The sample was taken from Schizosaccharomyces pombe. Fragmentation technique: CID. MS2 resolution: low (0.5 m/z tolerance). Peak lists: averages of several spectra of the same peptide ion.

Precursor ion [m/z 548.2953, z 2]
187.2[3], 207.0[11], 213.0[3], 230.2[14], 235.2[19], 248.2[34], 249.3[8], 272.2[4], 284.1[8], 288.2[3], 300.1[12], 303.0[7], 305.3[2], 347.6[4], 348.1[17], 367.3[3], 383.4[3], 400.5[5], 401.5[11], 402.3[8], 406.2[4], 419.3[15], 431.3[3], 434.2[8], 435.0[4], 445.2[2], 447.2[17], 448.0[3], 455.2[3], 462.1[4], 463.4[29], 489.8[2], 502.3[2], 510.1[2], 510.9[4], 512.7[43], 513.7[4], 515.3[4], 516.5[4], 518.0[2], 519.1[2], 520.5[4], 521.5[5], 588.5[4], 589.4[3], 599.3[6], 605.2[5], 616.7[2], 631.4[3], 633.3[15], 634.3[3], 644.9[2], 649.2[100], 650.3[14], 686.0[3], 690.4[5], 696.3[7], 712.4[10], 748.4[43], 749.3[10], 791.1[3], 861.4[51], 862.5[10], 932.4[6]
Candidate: YALVWGTSAK
Posterior probability: 99%
Other possibilities: n/a
Mods: none | Elemental formula: C52H78N12O14 | From protein: GTP-binding protein 1 (gtp1, P32235) | Protein positions: 331-340 | Species: Schizosaccharomyces pombe | Order taken from the database: Y1-A2, T7-K10
Peak assignments: 207.0 = a2 | 235.2 = b2 | 288.2 = y3-NH3 | 348.1 = b3 | 406.2 = y4 | 419.3 = a4 | 445.2 = y5-H2O | 447.2 = b4 | 463.4 = y5 | 633.3 = b5 | 634.3 = b5 iso1 | 649.2 = y6 | 650.3 = y6 iso1 | 690.4 = b6 | 748.4 = y7 | 749.3 = y7 iso1 | 861.4 = y8 | 862.5 = y8 iso1